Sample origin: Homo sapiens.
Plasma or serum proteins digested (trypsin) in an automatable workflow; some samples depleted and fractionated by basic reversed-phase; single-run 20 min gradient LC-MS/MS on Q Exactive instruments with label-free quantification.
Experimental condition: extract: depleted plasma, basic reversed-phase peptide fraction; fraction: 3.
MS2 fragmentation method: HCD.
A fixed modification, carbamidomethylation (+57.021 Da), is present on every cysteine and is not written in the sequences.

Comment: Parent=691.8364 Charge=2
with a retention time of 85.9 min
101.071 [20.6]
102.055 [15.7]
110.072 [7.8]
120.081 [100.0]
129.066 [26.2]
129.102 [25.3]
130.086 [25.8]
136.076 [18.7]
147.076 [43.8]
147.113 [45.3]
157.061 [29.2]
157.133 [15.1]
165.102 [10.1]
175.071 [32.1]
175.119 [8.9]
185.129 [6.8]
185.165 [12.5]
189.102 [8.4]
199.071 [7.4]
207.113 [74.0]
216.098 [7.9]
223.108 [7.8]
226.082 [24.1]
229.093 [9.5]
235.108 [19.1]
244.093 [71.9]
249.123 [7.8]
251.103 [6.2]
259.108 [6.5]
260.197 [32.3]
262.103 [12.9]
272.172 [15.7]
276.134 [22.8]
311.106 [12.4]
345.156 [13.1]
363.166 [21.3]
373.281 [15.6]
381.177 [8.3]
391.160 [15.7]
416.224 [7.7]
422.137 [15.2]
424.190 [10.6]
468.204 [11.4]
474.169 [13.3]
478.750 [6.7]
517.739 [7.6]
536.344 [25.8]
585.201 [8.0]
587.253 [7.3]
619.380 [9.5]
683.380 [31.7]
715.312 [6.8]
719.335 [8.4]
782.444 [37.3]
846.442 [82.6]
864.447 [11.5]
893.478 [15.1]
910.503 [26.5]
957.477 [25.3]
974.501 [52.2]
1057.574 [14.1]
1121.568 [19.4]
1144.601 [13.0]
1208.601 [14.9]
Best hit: SSSFQYM(ox)YLLK [secure]
Modifications: oxidation on M7 | Matched intensity: 77% | Backbone bonds with an ion: 9 of 10 | Source protein: Fibrinogen beta chain (FGB, P02675) | Species: Homo sapiens | Observed mass: 1381.658 Da | Order not fixed by the main ion series: none
Marked peaks: immonium Q (101.071); immonium F (120.081); y1-H2O (129.102); y1-NH3 (130.086); immonium Y (136.076); a2 (147.076); y1 (147.113); b2-H2O (157.061); b2 (175.071); SF-CO internal (207.113); SF internal (235.108); b3-H2O (244.093); y2 (260.197); b3 (262.103); FQ internal (276.134); YM(ox) internal (311.106); SFQ-H2O internal (345.156); SFQ internal (363.166); y3 (373.281); b4-H2O (391.160); M(ox)YL internal (424.190); YM(ox)Y internal (474.169); y4 (536.344); YM(ox)YL internal (587.253); y5-CH4SO (619.380); y5 (683.380); y6-CH4SO (782.444); y6 (846.442); y7-CH4SO (910.503); y7-NH3 (957.477); y7 (974.501); y8-CH4SO (1057.574); y8 (1121.568); y9-CH4SO (1144.601); y9 (1208.601)